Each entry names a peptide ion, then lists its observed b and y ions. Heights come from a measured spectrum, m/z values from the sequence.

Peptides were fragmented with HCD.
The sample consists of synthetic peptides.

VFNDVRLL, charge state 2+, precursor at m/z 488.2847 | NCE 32
132.1019, 17 [y1+]
245.1860, 4 [y2+]
247.1441, 11 [b2+]
401.2871, 9 [y3+]
438.7505, 1 [y7++]
500.3555, 63 [y4+]
615.3824, 22 [y5+]
729.4254, 100 [y6+]
731.3835, 2 [b6+]
844.4676, 5 [b7+]
876.4938, 43 [y7+]

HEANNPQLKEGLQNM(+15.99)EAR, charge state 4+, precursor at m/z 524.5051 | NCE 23
175.1190, 3 [y1+]
246.1561, 9 [y2+]
261.6207, 3 [y4++]
267.1088, 6 [b2+]
318.6421, 8 [y5++]
338.1459, 4 [b3+]
375.1987, 15 [y3+]
382.6714, 12 [y6++]
435.5591, 2 [y11+++]
439.2134, 6 [y7++]
444.5616, 3 [b12+++]
452.1888, 100 [b4+]
467.7242, 4 [y8++]
487.2478, 3 [b13+++]
516.7647, 9 [b9++]
522.2341, 14 [y4+]
525.2621, 46 [b14+++]
532.2455, 13 [y9++]
548.6105, 50 [y14+++]
574.2739, 7 [b15+++]
581.2860, 3 [b10++]
596.2930, 1 [y10++]
609.7968, 4 [b11++]
610.3038, 3 [y16+++]
636.2770, 48 [y5+]
652.8350, 4 [y11++]
653.3181, 82 [y17+++]
666.3387, 14 [b12++]
730.3680, 5 [b13++]
764.3356, 9 [y6+]
787.3895, 6 [b14++]
934.4411, 4 [y8+]

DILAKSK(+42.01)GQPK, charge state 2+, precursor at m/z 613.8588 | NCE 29
147.1128, 6 [y1+]
229.1183, 50 [b2+]
244.1656, 100 [y2+]
342.2024, 40 [b3+]
407.7427, 15 [y7++]
413.2395, 16 [b4+]
428.2504, 1 [b8++]
429.2456, 12 [y4+]
443.2613, 32 [y8++]
499.8033, 85 [y9++]
541.3344, 1 [b5+]
556.3453, 29 [y10++]
599.3511, 10 [y5+]
628.3665, 4 [b6+]
686.3832, 56 [y6+]
798.4720, 4 [b7+]
814.4781, 45 [y7+]
855.4935, 5 [b8+]
885.5153, 58 [y8+]
983.5520, 33 [b9+]
998.5993, 24 [y9+]

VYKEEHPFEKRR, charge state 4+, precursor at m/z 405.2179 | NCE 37
175.1190, 58 [y1+]
230.1611, 28 [y3++]
263.1390, 2 [b2+]
278.1645, 5 [y6+++]
294.6824, 3 [y4++]
323.8508, 3 [y7+++]
331.2201, 3 [y2+]
368.2166, 20 [y5++]
416.7430, 100 [y6++]
452.5775, 3 [y10+++]
459.3150, 11 [y3+]
485.2725, 40 [y7++]
520.2766, 2 [b4+]
549.7938, 31 [y8++]
588.3576, 8 [y4+]
614.3151, 83 [y9++]
678.3625, 22 [y10++]
735.4260, 8 [y5+]
832.4788, 33 [y6+]
969.5377, 2 [y7+]

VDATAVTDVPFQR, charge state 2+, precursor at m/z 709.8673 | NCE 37
175.1190, 13 [y1+]
215.1026, 34 [b2+]
286.1397, 17 [b3+]
303.1775, 3 [y2+]
387.1874, 8 [b4+]
450.2459, 2 [y3+]
458.2245, 9 [b5+]
547.2987, 54 [y4+]
646.3671, 100 [y5+]
761.3940, 20 [y6+]
862.4418, 55 [y7+]
961.5101, 42 [y8+]
1032.5472, 28 [y9+]
1133.5950, 10 [y10+]
1204.6321, 5 [y11+]
1319.6591, 3 [y12+]

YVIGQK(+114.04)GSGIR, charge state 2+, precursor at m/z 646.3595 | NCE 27
175.1190, 6 [y1+]
263.1390, 57 [b2+]
288.2030, 1 [y2+]
345.2245, 4 [y3+]
376.2231, 7 [b3+]
430.2408, 4 [y7++]
432.2565, 3 [y4+]
433.2445, 3 [b4+]
458.7516, 18 [y8++]
489.2780, 21 [y5+]
515.2936, 100 [y9++]
561.3031, 1 [b5+]
564.8278, 11 [y10++]
731.4158, 18 [y6+]
803.4410, 5 [b6+]
859.4744, 12 [y7+]
860.4625, 4 [b7+]
916.4959, 98 [y8+]
1029.5800, 66 [y9+]
1117.6000, 3 [b10+]
1128.6484, 2 [y10+]

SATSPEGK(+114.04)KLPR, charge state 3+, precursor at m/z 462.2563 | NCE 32
159.0764, 19 [b2+]
175.1190, 6 [y1+]
260.1241, 4 [b3+]
272.1717, 17 [y2+]
385.2558, 9 [y3+]
406.7587, 8 [y6++]
471.2800, 7 [y7++]
513.3508, 9 [y4+]
519.8063, 100 [y8++]
563.3224, 33 [y9++]
613.8462, 31 [y10++]
649.3647, 5 [y11++]
755.4886, 3 [y5+]
812.5101, 14 [y6+]
941.5527, 7 [y7+]
1038.6055, 10 [y8+]

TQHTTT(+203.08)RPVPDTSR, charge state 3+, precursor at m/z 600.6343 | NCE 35
175.1190, 27 [y1+]
230.1135, 19 [b2+]
363.1987, 100 [y3+]
367.1725, 15 [b3+]
575.2784, 16 [y5+]
616.3175, 31 [y9++]
666.8413, 20 [y10++]
717.3652, 44 [y11++]
771.3995, 32 [y7+]
785.8947, 57 [y12++]

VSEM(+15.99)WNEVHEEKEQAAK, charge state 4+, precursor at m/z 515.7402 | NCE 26
147.1128, 3 [y1+]
187.1077, 20 [b2+]
218.1499, 2 [y2+]
289.1870, 1 [y3+]
316.1503, 2 [b3+]
357.1806, 3 [y9+++]
390.2034, 8 [y10+++]
402.2165, 2 [y7++]
417.2456, 2 [y4+]
433.2176, 2 [y11+++]
463.1857, 3 [b4+]
466.7378, 3 [y8++]
471.2319, 7 [y12+++]
533.2584, 17 [y13+++]
535.2673, 20 [y9++]
546.2882, 3 [y5+]
582.2701, 41 [y14+++]
584.8015, 15 [y10++]
625.2844, 26 [y15+++]
629.2639, 2 [b10++]
649.3228, 14 [y11++]
654.2950, 100 [y16+++]
674.3832, 2 [y6+]
706.3442, 24 [y12++]
799.3839, 42 [y13++]
803.4258, 2 [y7+]
872.9016, 25 [y14++]
892.3505, 3 [b7+]
932.4683, 3 [y8+]

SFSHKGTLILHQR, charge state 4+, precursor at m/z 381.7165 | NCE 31
175.1190, 28 [y1+]
220.6219, 34 [y3++]
235.1077, 10 [b2+]
277.1639, 19 [y4++]
303.1775, 38 [y2+]
333.7059, 9 [y5++]
390.2480, 4 [y6++]
401.5754, 19 [y10+++]
429.7271, 2 [b8++]
430.5861, 25 [y11+++]
440.2365, 100 [y3+]
440.7718, 2 [y7++]
469.2825, 14 [y8++]
479.6089, 8 [y12+++]
533.3300, 28 [y9++]
553.3205, 93 [y4+]
601.8594, 3 [y10++]
645.3755, 3 [y11++]
666.4045, 28 [y5+]
779.4886, 5 [y6+]
858.4468, 2 [b8+]
880.5363, 3 [y7+]
937.5578, 10 [y8+]